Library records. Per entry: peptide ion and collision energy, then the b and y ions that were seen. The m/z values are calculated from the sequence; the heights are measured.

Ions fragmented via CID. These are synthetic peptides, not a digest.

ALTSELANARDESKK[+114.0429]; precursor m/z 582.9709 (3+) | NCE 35
185.128: 30 b2, 261.156: 10 y1, 286.176: 20 b3, 438.730: 20 y6²⁺, 474.249: 30 y7²⁺
476.283: 10 y3, 502.251: 30 b5, 514.280: 20 b10²⁺, 531.270: 100 y8²⁺, 566.789: 170 y9²⁺
571.794: 340 b11²⁺, 615.335: 30 b6, 623.331: 300 y10²⁺, 686.372: 20 b7, 687.852: 200 y11²⁺
720.352: 20 y5, 731.368: 310 y12²⁺, 743.878: 10 b14²⁺, 781.892: 999 y13²⁺

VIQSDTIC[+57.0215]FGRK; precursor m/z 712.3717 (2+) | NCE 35
213.160: 45 b2, 303.214: 30 y2, 341.218: 166 b3, 360.235: 151 y3, 390.713: 15 y6²⁺
428.250: 30 b4, 441.237: 61 y7²⁺, 498.750: 45 y8²⁺, 507.304: 242 y4, 542.266: 136 y9²⁺
543.277: 121 b5, 606.296: 954 y10²⁺, 639.319: 30 b11²⁺, 644.325: 91 b6, 662.838: 530 y11²⁺
667.334: 772 y5, 757.409: 30 b7, 780.419: 288 y6, 881.466: 893 y7, 917.440: 30 b8
996.493: 394 y8, 1064.508: 30 b9, 1083.525: 999 y9, 1211.584: 530 y10, 1277.631: 106 b11

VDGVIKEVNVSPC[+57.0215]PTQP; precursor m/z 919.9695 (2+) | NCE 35
442.230: 30 y4, 570.817: 20 b11²⁺, 602.260: 20 y5, 612.372: 10 b6, 699.313: 90 y6
741.414: 20 b7, 786.345: 909 y7, 798.409: 20 b15²⁺, 812.922: 20 y15²⁺, 840.483: 140 b8
862.438: 320 b16²⁺, 870.435: 10 y16²⁺, 885.413: 60 y8, 954.525: 50 b9, 999.456: 90 y9
1053.594: 999 b10, 1140.626: 100 b11, 1355.662: 20 y12, 1397.709: 20 b13, 1595.810: 10 b15

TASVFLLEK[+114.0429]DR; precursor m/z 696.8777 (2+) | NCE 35
260.124: 70 b3, 290.146: 150 y2, 359.193: 60 b4, 387.709: 30 y5²⁺, 444.251: 40 y6²⁺
506.261: 80 b5, 517.785: 110 y7²⁺, 532.284: 500 y3, 552.308: 20 b9²⁺, 567.319: 170 y8²⁺
609.822: 60 b10²⁺, 610.835: 559 y9²⁺, 619.345: 150 b6, 646.354: 160 y10²⁺, 661.326: 999 y4
732.429: 100 b7, 774.410: 839 y5, 861.472: 90 b8, 887.495: 589 y6, 1034.563: 689 y7
1103.609: 130 b9, 1133.631: 140 y8, 1218.636: 120 b10, 1220.663: 60 y9

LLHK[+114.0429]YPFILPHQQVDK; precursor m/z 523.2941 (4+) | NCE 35
227.175: 30 b2, 245.137: 40 y4²⁺, 262.140: 10 y2, 359.873: 20 y9³⁺, 364.234: 50 b3
376.218: 10 b8³⁺, 377.696: 60 y6²⁺, 385.221: 659 b5²⁺, 426.222: 180 y7²⁺, 433.748: 100 b6²⁺
441.247: 999 y11³⁺, 446.264: 30 b10³⁺, 482.764: 80 y8²⁺, 489.267: 10 y4, 491.950: 30 b11³⁺
495.601: 110 y12³⁺, 507.282: 230 b7²⁺, 534.637: 10 b12³⁺, 539.306: 200 y9²⁺, 563.824: 150 b8²⁺
576.314: 110 y13³⁺, 606.372: 40 b4, 610.346: 20 b14³⁺, 612.840: 170 y10²⁺, 617.325: 40 y5
620.366: 50 b9²⁺, 622.000: 320 y14³⁺, 648.688: 50 b15³⁺, 659.695: 150 y15³⁺, 661.367: 739 y11²⁺
737.422: 20 b11²⁺, 742.898: 20 y12²⁺, 754.384: 10 y6, 769.436: 220 b5, 851.437: 150 y7
964.521: 30 y8, 1013.557: 10 b7, 1077.605: 10 y9

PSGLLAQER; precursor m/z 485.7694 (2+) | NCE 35
175.119: 120 y1, 185.092: 180 b2, 242.114: 200 b3, 304.162: 80 y2, 308.674: 20 y5²⁺
355.198: 420 b4, 365.216: 20 y6²⁺, 393.727: 30 y7²⁺, 432.220: 290 y3, 437.243: 50 y8²⁺
468.282: 829 b5, 503.257: 999 y4, 539.319: 120 b6, 616.341: 989 y5, 667.377: 30 b7
729.425: 120 y6, 786.447: 719 y7, 796.420: 70 b8, 873.479: 450 y8

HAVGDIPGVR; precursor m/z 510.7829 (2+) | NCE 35
175.119: 30 y1, 209.103: 609 b2, 308.172: 140 b3, 331.209: 20 y3, 365.193: 30 b4
374.193: 10 b8²⁺, 428.262: 180 y4, 480.220: 390 b5, 541.346: 659 y5, 593.304: 100 b6
656.373: 50 y6, 713.394: 569 y7, 812.462: 999 y8, 846.447: 30 b9, 883.500: 250 y9

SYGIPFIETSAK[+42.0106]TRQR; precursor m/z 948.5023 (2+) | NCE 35
303.178: 60 y2, 308.124: 260 b3, 421.208: 30 b4, 459.279: 50 y3, 495.278: 170 y8²⁺
518.261: 30 b5, 560.326: 60 y4, 616.341: 100 y10²⁺, 665.329: 40 b6, 668.843: 20 b12²⁺
689.875: 70 y11²⁺, 730.432: 130 y5, 738.402: 999 y12²⁺, 778.413: 40 b7, 794.944: 150 y13²⁺
797.417: 40 b14²⁺, 801.469: 190 y6, 823.455: 290 y14²⁺, 861.446: 30 b15²⁺, 888.501: 100 y7
904.986: 210 y15²⁺, 907.456: 120 b8, 989.549: 390 y8, 1008.504: 20 b9, 1095.536: 30 b10
1118.591: 80 y9, 1166.573: 20 b11, 1231.675: 60 y10, 1336.678: 40 b12, 1378.744: 30 y11
1437.726: 20 b13, 1475.797: 350 y12, 1593.827: 130 b14, 1721.886: 180 b15

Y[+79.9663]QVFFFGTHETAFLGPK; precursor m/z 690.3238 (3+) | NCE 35
244.166: 20 y2, 316.692: 10 y6²⁺, 372.096: 170 b2, 414.271: 20 y4, 431.737: 20 y8²⁺
471.164: 140 b3, 500.267: 30 y9²⁺, 550.790: 30 y10²⁺, 561.340: 50 y5, 579.301: 60 y11²⁺
604.252: 100 b9²⁺, 618.232: 90 b4, 632.377: 60 y6, 652.835: 230 y12²⁺, 668.774: 100 b10²⁺
719.297: 20 b11²⁺, 726.370: 340 y13²⁺, 733.424: 20 y7, 754.816: 10 b12²⁺, 765.301: 60 b5
799.904: 999 y14²⁺, 828.350: 40 b13²⁺, 849.438: 569 y15²⁺, 862.467: 60 y8, 884.892: 40 b14²⁺
912.369: 70 b6, 913.467: 50 y16²⁺, 961.929: 40 b16²⁺, 969.391: 40 b7, 999.526: 10 y9
1070.438: 20 b8, 1207.497: 20 b9

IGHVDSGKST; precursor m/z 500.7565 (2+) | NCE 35
171.113: 40 b2, 207.098: 70 y2, 261.637: 30 b5²⁺, 308.172: 250 b3, 335.193: 20 y3
347.174: 60 y7²⁺, 392.214: 40 y4, 397.711: 300 b8²⁺, 407.240: 270 b4, 415.704: 999 y8²⁺
441.227: 450 b9²⁺, 444.215: 250 y9²⁺, 479.246: 320 y5, 522.267: 200 b5, 594.273: 310 y6
609.299: 50 b6, 666.321: 120 b7, 693.341: 260 y7, 794.416: 330 b8, 830.400: 10 y8
881.448: 40 b9, 887.422: 30 y9

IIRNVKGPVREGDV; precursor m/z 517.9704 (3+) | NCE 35
227.175: 23 b2, 337.677: 12 y6²⁺, 362.745: 174 b6²⁺, 383.277: 81 b3, 386.203: 174 y7²⁺
391.256: 244 b7²⁺, 414.714: 302 y8²⁺, 419.177: 23 y4, 439.782: 46 b8²⁺, 478.762: 999 y9²⁺
497.319: 93 b4, 567.367: 23 b10²⁺, 575.278: 93 y5, 585.317: 23 y11²⁺, 596.388: 453 b5
631.888: 12 b11²⁺, 660.399: 46 b12²⁺, 663.368: 163 y12²⁺, 674.347: 93 y6, 717.912: 186 b13²⁺
719.910: 93 y13²⁺, 724.483: 430 b6, 771.400: 221 y7, 781.504: 70 b7, 828.421: 697 y8
956.516: 23 y9

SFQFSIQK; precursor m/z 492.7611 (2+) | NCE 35
147.113: 50 y1, 235.108: 360 b2, 275.171: 80 y2, 311.682: 10 y5²⁺, 363.166: 170 b3
375.711: 529 y6²⁺, 388.255: 70 y3, 449.245: 150 y7²⁺, 475.287: 649 y4, 510.235: 150 b4
597.267: 40 b5, 622.356: 699 y5, 710.351: 50 b6, 750.414: 999 y6, 838.409: 100 b7

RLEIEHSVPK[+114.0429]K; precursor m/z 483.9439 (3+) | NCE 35
147.113: 10 y1, 243.655: 30 y3²⁺, 270.192: 20 b2, 336.706: 10 y5²⁺, 389.251: 959 y2
399.235: 250 b3, 405.235: 370 y6²⁺, 433.230: 999 b7²⁺, 469.756: 80 y7²⁺, 486.303: 50 y3
512.319: 130 b4, 526.298: 120 y8²⁺, 531.291: 30 b9²⁺, 585.372: 340 y4, 590.820: 10 y9²⁺
641.362: 669 b5, 647.362: 30 y10²⁺, 652.359: 330 b10²⁺, 672.404: 569 y5, 778.421: 40 b6
809.463: 30 y6, 865.453: 20 b7, 964.521: 120 b8

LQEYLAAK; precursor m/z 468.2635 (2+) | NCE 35
218.150: 20 y2, 242.150: 300 b2, 289.187: 30 y3, 371.193: 70 b3, 402.271: 60 y4
411.721: 110 y7²⁺, 565.334: 120 y5, 647.340: 10 b5, 694.377: 999 y6, 718.377: 20 b6
789.414: 20 b7, 822.436: 60 y7